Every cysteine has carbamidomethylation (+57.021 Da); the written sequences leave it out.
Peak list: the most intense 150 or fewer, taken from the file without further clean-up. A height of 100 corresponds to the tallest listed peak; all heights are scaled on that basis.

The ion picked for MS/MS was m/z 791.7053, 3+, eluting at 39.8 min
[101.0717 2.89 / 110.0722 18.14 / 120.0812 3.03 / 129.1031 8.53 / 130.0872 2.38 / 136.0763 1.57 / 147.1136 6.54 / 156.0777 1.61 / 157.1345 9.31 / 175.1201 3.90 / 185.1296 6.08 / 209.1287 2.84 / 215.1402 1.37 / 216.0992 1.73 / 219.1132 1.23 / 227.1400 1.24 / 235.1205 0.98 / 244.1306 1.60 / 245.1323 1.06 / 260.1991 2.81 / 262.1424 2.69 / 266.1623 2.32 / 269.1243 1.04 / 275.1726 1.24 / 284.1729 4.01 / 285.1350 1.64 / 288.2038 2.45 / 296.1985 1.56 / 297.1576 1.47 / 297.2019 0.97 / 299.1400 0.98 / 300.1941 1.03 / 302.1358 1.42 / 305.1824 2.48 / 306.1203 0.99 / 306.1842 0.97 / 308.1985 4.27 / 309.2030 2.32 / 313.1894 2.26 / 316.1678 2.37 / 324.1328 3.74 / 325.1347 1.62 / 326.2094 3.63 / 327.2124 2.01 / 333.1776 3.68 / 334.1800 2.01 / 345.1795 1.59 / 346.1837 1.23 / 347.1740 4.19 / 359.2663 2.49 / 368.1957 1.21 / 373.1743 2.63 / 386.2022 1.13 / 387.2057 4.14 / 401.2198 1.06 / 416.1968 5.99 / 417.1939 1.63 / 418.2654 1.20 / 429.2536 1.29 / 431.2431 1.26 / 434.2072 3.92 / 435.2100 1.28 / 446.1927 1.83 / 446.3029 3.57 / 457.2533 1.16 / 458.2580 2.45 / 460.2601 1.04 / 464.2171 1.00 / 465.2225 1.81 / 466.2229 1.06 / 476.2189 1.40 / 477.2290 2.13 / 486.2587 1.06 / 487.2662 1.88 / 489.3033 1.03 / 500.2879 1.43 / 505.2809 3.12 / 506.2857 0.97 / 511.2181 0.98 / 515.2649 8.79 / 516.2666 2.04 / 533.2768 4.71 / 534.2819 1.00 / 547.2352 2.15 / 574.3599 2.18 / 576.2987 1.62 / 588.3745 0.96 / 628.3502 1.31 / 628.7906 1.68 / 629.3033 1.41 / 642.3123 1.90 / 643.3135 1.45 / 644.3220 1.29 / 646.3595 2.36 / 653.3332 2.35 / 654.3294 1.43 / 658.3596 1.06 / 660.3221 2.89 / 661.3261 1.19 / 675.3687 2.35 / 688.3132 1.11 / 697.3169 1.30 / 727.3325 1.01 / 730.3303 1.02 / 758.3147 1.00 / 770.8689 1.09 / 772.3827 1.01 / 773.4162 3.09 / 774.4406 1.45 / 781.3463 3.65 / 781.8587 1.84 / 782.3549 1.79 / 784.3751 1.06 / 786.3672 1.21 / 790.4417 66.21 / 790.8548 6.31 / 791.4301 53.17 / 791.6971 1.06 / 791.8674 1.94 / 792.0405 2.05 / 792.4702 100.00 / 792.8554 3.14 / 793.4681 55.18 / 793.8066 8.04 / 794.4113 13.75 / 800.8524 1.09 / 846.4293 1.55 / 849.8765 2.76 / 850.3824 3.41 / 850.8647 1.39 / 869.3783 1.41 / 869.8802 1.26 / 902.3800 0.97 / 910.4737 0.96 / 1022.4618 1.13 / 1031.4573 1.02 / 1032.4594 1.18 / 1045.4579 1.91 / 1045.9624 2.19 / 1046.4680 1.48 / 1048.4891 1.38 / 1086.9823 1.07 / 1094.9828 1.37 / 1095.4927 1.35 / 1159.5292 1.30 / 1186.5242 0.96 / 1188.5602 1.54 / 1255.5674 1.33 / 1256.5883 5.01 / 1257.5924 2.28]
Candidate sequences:
#1 AIVNTHHHYDHSDGNPFFHK [high]
PTMs: none
Theoretical neutral mass: 2372.0835 Da
Precursor mass error: +4.4 ppm
Cleavages seen: 11 of 19
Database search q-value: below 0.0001
Protein: hydroxyacylglutathione hydrolase (GLO2, A0A1D8PID4)
Neutral mass: 2372.094 Da
Stretches of unproven order: A1-I2, V3-H6, Y9-D10, S12-D13, G14-N15, P16-F17
Peak identities: immonium H (110.0722); immonium F (120.0812); y1-18 (129.1031); y1-17 (130.0872); immonium Y (136.0763); y1 (147.1136); a2 (157.1345); b2 (185.1296); y2-18 (266.1623); int GNP (269.1243); y2 (284.1729); b7(2+) (387.2057); int GNPF (416.1968); y3 (431.2431); y5 (675.3687); y18(3+) (730.3303); y6-17 (772.3827); b7 (773.4162); y13(2+) (800.8524); y7 (846.4293); b15(2+) (849.8765); b15(2+)+i (850.3824); y14(2+) (869.3783); y14(2+)+i (869.8802); b8 (910.4737); y9-17 (1031.4573); y9-17+i (1032.4594); y9 (1048.4891); y18(2+) (1094.9828); y18(2+)+i (1095.4927); b10 (1188.5602)

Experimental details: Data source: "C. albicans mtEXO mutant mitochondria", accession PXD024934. The sample under study is from Candida albicans. Conditions of this sample: material: isolated mitochondria; extract: FASP trypsin digest. Enzyme used for proteolysis: trypsin. Instrument = LTQ Orbitrap Elite; fragmentation = HCD.